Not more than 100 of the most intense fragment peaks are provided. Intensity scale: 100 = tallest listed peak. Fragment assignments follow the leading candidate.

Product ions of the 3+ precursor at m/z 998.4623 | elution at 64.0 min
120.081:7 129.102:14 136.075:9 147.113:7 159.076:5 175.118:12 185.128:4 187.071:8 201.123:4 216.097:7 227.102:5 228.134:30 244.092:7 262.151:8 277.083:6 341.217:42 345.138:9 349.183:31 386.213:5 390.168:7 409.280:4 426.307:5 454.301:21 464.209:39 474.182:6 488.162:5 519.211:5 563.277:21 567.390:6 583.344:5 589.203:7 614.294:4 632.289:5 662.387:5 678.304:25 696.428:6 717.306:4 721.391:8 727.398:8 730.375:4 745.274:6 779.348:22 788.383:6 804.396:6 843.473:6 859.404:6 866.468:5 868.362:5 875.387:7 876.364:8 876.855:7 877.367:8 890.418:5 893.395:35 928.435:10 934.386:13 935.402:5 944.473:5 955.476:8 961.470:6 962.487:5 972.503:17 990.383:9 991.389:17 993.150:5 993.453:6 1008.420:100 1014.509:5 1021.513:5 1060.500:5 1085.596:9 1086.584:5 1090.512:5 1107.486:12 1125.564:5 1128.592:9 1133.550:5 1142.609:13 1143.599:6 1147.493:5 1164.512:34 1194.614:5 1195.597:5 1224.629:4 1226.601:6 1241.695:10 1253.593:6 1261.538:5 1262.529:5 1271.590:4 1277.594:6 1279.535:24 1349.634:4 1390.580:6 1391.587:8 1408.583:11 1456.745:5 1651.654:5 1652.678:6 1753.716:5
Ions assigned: 1008.420 y9+ | 341.217 b3+ | 464.209 y4+ | 893.395 y8+ | 1164.512 y11+ | 349.183 y3+ | 228.134 b2+ | 678.304 y6+ | 1279.535 y12+ | 779.348 y7+ | 563.277 y5+ | 454.301 b4+ | 972.503 b8+ | 991.389 y9-NH3+ | 1142.609 b10+ | 175.118 y1+ | 1107.486 y10+ | 1408.583 y13+ | 1085.596 b9+ | 345.138 internal-TGGE | 955.476 b8-NH3+ | 877.367 y8-NH3+ isotope | 262.151 y2+ | 187.071 internal-GE | 876.364 y8-NH3+ | 1391.587 y13-H2O+ isotope | 244.092 internal-GGE | 216.097 internal-NT | 876.855 y17++ | 875.387 y8-H2O+ | 390.168 internal-LEM[Oxidation] | 1390.580 y13-H2O+ | 567.390 b5+ | 277.083 internal-EM[Oxidation] | 696.428 b6+ | 519.211 internal-LEM[Oxidation]E | 159.076 internal-TG | 1651.654 y16+ | 1147.493 y11-NH3+ | 1261.538 y12-H2O+ | 426.307 a4+ | 201.123 internal-VT
First choice: INLLLEM[Oxidation]ELGVTGGEEDGVDNTDVDSSR
Est. probability: 90%
Competing matches: -
Monoisotopic mass: 2992.3819 Da
Error: -5.6 ppm
Intensity explained: 66%
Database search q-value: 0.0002
Observed mass: 2992.365 Da
Order not fixed by the main ion series: I1-N2, M7-E8, G13-E15

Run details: Digestion of the proteins employed trypsin. Spectra were acquired by HCD fragmentation.